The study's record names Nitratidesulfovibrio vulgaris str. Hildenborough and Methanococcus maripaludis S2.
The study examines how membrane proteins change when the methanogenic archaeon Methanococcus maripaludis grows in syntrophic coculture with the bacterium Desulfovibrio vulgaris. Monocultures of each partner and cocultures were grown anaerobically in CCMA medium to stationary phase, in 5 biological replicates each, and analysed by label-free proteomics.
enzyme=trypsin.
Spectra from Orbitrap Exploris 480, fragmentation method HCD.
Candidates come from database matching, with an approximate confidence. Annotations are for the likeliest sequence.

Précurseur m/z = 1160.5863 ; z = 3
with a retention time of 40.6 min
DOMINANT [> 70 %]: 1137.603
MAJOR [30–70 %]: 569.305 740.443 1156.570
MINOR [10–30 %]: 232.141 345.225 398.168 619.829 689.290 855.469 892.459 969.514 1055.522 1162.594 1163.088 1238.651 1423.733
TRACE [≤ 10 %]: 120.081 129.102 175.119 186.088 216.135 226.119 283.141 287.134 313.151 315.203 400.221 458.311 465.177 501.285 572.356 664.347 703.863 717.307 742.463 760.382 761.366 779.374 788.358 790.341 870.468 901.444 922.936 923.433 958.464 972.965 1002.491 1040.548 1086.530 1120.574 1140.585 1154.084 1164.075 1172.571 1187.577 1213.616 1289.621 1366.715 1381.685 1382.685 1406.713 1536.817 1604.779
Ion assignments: 1137.603 y11 | 740.443 y7 | 569.305 y11++ | 1156.570 b9 | 1423.733 y14 | 232.141 y2 | 1238.651 y12 | 1163.088 y23++ isotope | 1055.522 b8 | 892.459 b7 | 969.514 y9 | 345.225 y3 | 855.469 y8 | 1162.594 y23++ | 619.829 y12++ | 398.168 internal PAND | 923.433 b16++ isotope | 1536.817 y15 | 779.374 b6 | 1154.084 y23-NH3++ | 226.119 internal PQ | 1040.548 y10 | 664.347 b5 | 501.285 b4 | 458.311 y4 | 216.135 b2 | 1366.715 y13 | 1406.713 y14-NH3 | 287.134 internal GQT | 572.356 y5 | 922.936 b16++ | 175.119 y1 | 1382.685 b11 isotope | 315.203 b3 | 465.177 internal WYD | 313.151 internal PQS | 1381.685 b11 | 1120.574 y11-NH3 | 703.863 y14-NH3++ | 283.141 internal PAN | 186.088 internal GQ | 120.081 imm(F) | 400.221 internal IGQT | 761.366 b6-H2O
Top candidate: SKVWYDIYTPQSFGGDVIGQTPANDPANLIGR (prob. 99%)
Modifications: none | Precursor error: +6.1 ppm | Share of listed intensity explained: 83% | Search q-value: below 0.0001 | Protein: Small ribosomal subunit protein eS1 (rps3ae, Q6LZG0) | Location: 21-52 | Species: Methanococcus maripaludis